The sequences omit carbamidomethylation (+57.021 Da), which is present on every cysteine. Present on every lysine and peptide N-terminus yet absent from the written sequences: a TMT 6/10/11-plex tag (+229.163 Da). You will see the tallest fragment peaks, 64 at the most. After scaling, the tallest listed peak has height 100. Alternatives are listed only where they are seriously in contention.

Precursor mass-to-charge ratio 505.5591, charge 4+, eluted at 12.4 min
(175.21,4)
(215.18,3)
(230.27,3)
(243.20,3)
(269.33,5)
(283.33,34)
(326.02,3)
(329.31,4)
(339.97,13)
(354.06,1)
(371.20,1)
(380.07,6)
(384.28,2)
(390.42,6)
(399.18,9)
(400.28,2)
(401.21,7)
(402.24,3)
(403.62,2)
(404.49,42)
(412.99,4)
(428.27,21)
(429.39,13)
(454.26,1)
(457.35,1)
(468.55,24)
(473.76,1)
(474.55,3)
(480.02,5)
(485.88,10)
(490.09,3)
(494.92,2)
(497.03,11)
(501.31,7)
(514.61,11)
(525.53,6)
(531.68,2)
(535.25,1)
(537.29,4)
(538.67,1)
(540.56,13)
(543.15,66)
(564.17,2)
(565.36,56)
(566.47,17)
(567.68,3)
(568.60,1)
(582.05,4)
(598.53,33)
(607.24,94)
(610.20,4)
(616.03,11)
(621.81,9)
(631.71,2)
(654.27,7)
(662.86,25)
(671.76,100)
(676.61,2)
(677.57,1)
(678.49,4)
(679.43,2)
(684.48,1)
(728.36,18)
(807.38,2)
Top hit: VVHIEQGGLVKPER
Match probability: 99%
Close rivals: none in contention
Modifications: only the fixed ones; Chemical formula: C85[13C]8H157N23[15N]2O24; Calculated monoisotopic mass: 2018.2042 Da; Error: +1.5 ppm; Cleavages seen: 10 of 13; From protein: Heat shock factor protein 1 (HSF1, Q00613); Protein positions: 81-94; Protein's organism: Homo sapiens; Precursor neutral mass: 2018.207 Da
Fragment ions: 671.76: y_10++; 607.24: y_9++; 543.15: y_8++; 565.36: b_3; 404.49: b_5++; 283.33: b_3++; 662.86: y_10-NH3++ or y_10-H2O++; 468.55: b_6++; 428.27: b_2; 728.36: y_11++; 566.47: b_3 isotope; 540.56: b_11+++; 339.97: b_4++; 514.61: y_7++; 616.03: b_13+++; 497.03: b_7++; 485.88: y_11+++ or y_6++; 401.21: y_3; 678.49: b_4; 329.31: b_1; 582.05: b_9++; 537.29: a_3; 175.21: y_1; 402.24: y_3 isotope; 384.28: y_3-NH3; 807.38: b_5; 679.43: b_4 isotope

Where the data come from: organism=Homo sapiens. Sample details: material: cell line lysate. Protein cleavage by trypsin. The instrument was Orbitrap Fusion, and the fragmentation method was CID. Fragment m/z values are accurate only to about 0.5.